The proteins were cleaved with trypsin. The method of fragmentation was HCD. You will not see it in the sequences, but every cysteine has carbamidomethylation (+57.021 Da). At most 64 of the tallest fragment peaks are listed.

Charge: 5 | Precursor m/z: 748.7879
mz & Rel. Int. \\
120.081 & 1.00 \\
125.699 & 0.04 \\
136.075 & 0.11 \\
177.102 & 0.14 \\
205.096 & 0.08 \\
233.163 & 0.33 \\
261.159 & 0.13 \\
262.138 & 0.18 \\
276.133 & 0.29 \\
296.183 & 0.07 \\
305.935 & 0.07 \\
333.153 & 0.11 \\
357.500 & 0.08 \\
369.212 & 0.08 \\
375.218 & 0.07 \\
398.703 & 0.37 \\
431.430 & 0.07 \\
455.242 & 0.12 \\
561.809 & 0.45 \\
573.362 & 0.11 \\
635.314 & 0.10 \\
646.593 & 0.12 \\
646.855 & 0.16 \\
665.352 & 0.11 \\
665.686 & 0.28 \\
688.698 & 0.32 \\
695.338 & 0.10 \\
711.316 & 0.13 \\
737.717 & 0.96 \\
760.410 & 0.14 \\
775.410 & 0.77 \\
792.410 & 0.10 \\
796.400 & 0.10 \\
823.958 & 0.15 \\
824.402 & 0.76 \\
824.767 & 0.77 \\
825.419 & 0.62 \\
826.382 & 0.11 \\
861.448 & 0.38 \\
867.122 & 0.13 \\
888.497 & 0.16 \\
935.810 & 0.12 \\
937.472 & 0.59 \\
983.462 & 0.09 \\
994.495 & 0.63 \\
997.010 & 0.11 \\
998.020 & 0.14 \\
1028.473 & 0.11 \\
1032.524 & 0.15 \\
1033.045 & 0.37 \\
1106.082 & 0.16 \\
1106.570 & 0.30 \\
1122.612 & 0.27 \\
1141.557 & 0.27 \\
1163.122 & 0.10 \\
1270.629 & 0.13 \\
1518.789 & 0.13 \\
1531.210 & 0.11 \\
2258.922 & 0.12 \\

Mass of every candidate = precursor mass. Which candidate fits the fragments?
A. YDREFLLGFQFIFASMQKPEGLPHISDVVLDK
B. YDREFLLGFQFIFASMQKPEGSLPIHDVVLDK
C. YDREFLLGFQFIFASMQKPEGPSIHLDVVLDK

Best fit: A

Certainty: 99%
Assignments:
120.081	F immonium
136.075	Y immonium
177.102	int. GF-CO
205.096	int. GF
233.163	int. FL-CO
261.159	int. FL
262.138	y2
276.133	int. FQ
333.153	int. GFQ
375.218	y3
561.809	y10++
573.362	y5
635.314	b10++
646.855	y12++
688.698	y19+++
711.316	b5
737.717	y20+++
775.410	y7
796.400	a6
823.958	y15++
824.402	b6
867.122	y23+++
888.497	y8
937.472	b7
983.462	b16++
994.495	b8
997.010	y18++
1032.524	y19++
1106.082	y20++
1122.612	y10
1141.557	b9
1518.789	y14